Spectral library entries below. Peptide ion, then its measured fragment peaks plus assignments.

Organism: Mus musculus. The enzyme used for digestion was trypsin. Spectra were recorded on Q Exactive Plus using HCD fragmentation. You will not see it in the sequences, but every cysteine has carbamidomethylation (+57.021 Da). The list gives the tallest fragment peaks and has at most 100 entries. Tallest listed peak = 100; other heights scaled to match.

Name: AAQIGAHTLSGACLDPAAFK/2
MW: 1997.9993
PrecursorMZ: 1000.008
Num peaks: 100
143.079 4 b2
147.110 7 y1
162.969 3
169.094 8
175.119 9
239.114 3 HT internal
240.134 13 PAA internal
242.150 3 QI internal
256.165 3
271.140 18 b3
276.170 4 y2-H2O
284.122 3 DPA internal
284.158 5
294.181 20 y2
341.182 5
355.159 3 DPAA internal
359.207 8
365.218 14 y3
384.223 3 b4
387.202 7 PAAF internal
389.149 4 CLD internal
424.219 4 b5-NH3
436.257 4 y4
441.244 3 b5
495.254 3 b6-NH3
512.284 5 b6
515.301 3
530.280 24
533.308 100 y5
604.239 2
621.346 9 a7
638.316 67
648.339 7 y6
649.341 16 b7
687.328 2
692.354 15
722.388 3
732.380 4 b8-H2O
733.857 4 b15(2+)
735.363 4 y14-H2O(2+)
744.363 5 y14(2+)
750.389 13 b8
799.876 3 y16-NH3(2+)
808.405 4 y16(2+)
808.894 4 b17-H2O(2+)
818.382 3
821.373 7
829.885 5
845.464 8 b9-H2O
849.883 5
858.401 6
863.473 10 b9
864.941 4 y17(2+)
869.964 4
878.482 7
878.980 12
921.445 7 y8
928.474 3
932.498 4 b10-H2O
937.427 3
943.455 4
950.515 7
954.475 5
955.429 12
968.464 3
972.504 3
978.973 3
982.472 3
985.497 2
990.983 19
1007.532 4 b11
1026.470 3
1042.527 5
1049.506 8 y10
1050.523 3
1060.557 3 b12-H2O
1078.563 10 b12
1083.487 11
1136.536 14 y11
1169.527 4
1196.564 5
1238.593 6 b13
1249.625 12 y12
1258.616 3
1307.606 8
1324.665 2
1350.669 16 y13
1430.665 3
1448.699 10 b15-H2O
1466.705 52 b15
1469.728 3 y14-H2O
1487.723 14 y14
1558.762 3 y15
1615.796 11 y16
1634.795 4 b17
1641.738 5
1698.772 5
1705.820 4 b18
1824.820 3
1842.843 4
Confidence in the match: 0.99